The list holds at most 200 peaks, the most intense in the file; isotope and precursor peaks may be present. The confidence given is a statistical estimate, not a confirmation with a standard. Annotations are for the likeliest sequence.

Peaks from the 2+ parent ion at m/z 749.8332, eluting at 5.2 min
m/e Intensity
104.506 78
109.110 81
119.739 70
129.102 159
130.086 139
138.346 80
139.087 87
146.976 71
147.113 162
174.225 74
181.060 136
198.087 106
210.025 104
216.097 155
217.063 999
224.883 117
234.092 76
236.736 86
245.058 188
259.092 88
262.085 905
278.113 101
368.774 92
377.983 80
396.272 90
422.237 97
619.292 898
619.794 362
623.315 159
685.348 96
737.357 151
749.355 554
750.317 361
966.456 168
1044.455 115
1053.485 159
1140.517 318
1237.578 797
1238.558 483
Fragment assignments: b2 at 262.085, y11++ at 619.292, y11 at 1237.578, y11++ 13C at 619.794, y10 at 1140.517, b2-NH3 at 245.058, y8 at 966.456, y1 at 147.113, y1-H2O at 129.102, y5 at 623.315, y9 at 1053.485, y6 at 737.357, y1-NH3 at 130.086, b2-CH4SO at 198.087, y3 at 422.237, a2 at 234.092
Interpretation: M[Oxidation]NPSSTQNSNFQK (confidence 0.99)
Formula: C60H95N19O24S | Calculated mass: 1497.6518 Da | Backbone bonds with an ion: 8 of 12 | Protein: Uncharacterized protein (DDB_G0270256, Q55C26) | Protein's organism: Dictyostelium discoideum | Precursor neutral mass: 1497.652 Da

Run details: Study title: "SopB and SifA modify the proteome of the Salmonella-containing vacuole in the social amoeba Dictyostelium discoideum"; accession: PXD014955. Organisms in this study: Dictyostelium discoideum and Salmonella enterica subsp. enterica serovar Typhimurium str. 14028S. Experimental condition: fraction: gel slice 3. Proteins were cut into peptides with trypsin. Setup: Q Exactive, HCD.